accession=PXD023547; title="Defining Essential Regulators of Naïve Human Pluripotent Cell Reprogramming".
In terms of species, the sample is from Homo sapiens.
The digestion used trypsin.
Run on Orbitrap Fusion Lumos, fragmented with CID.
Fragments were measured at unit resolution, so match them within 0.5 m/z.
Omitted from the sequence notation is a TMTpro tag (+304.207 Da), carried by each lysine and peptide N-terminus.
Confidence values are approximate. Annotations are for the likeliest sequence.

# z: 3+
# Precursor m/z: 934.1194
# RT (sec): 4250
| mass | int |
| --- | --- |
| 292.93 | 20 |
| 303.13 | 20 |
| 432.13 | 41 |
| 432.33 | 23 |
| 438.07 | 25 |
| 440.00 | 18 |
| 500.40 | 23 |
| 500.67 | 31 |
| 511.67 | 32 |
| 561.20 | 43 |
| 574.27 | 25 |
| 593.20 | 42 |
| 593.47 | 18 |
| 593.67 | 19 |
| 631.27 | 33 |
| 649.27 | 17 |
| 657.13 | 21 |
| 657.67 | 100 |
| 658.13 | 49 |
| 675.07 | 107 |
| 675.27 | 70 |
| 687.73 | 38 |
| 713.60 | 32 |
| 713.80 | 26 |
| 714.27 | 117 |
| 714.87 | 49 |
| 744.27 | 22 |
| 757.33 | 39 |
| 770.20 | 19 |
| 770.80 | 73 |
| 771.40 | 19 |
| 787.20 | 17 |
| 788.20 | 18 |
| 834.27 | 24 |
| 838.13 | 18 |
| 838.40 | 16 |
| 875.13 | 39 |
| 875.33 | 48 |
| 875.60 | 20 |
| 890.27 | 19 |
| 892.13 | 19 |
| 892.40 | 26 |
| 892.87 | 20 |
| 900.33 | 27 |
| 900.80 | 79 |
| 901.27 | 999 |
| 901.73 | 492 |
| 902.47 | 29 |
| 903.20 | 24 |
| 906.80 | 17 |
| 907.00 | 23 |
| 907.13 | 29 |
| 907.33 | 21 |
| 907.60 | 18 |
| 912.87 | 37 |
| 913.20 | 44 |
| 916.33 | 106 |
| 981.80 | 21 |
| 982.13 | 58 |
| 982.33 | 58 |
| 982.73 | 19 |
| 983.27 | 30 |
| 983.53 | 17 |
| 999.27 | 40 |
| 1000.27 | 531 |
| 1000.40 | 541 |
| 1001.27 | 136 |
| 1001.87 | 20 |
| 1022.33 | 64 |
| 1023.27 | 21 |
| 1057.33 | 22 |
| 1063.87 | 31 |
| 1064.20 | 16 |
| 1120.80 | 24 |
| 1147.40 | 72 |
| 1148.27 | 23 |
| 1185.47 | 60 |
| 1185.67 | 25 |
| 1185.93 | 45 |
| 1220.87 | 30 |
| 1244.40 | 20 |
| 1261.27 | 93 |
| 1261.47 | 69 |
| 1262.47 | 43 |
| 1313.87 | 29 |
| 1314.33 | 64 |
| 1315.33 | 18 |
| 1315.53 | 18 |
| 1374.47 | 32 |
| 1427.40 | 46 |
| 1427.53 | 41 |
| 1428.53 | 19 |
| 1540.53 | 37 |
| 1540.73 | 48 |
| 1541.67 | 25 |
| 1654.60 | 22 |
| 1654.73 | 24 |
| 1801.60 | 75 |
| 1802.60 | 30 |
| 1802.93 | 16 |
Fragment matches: 303.13 y(2); 432.13 y(3); 561.20 y(4); 675.07 y(5); 999.27 y(8); 875.33 b(5); 1022.33 b(6); 1185.47 b(7); 657.67 b(8)^2; 1427.53 b(9); 714.27 b(9)^2; 1540.73 b(10); 770.80 b(10)^2; 1654.73 b(11); 1801.60 b(12); 901.27 b(12)^2; 657.13 y(5)-18; 982.33 y(8)-17; 1023.27 b(6) iso1; 1428.53 b(9) iso1; 1541.67 b(10) iso1; 1802.60 b(12) iso1
Candidate: EQQNAFYEILNM[Oxidation]PNLNEEQR
Match confidence: high, 90%
Modified residues: oxidation on M12 | Molecular formula: C114[13C]7H187N31[15N]2O41S | Error: -3.4 ppm | Matched intensity: 34% | Bonds covered: 12 of 19 | Protein's organism: Staphylococcus aureus | Measured neutral mass: 2799.336 Da | Residues whose order the peaks leave open: E1-A5, P13-L15, Q19-R20